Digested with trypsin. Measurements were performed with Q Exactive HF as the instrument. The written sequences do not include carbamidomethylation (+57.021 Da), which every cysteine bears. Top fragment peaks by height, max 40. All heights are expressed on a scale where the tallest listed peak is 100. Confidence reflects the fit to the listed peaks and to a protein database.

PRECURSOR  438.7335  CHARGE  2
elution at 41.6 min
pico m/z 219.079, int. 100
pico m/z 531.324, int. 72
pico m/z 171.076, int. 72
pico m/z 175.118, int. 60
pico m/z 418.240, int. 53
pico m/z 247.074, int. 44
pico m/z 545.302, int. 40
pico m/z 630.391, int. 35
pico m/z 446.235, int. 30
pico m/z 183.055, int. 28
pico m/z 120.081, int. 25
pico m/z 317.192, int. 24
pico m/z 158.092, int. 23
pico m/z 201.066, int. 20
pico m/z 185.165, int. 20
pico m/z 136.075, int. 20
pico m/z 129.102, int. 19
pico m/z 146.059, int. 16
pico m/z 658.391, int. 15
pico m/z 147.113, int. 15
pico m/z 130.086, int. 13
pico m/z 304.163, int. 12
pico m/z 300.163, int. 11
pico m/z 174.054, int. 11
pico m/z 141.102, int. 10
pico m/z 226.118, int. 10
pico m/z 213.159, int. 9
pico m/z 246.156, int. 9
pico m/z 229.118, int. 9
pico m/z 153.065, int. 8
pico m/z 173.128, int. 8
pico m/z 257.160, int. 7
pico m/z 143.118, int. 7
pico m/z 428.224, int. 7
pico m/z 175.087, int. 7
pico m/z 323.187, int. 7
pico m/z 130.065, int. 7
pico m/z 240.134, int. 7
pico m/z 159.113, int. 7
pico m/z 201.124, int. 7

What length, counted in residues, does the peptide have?
It contains 8 residues.

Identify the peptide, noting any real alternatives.
  DMVIGSVR, 99%

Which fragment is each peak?
a2: 219.079
y5: 531.324
y1: 175.118
y4: 418.240
b2: 247.074
y6: 630.391
y1-NH3: 158.092
internal-VI-CO: 185.165
internal-VI: 213.159
y2-NH3: 257.160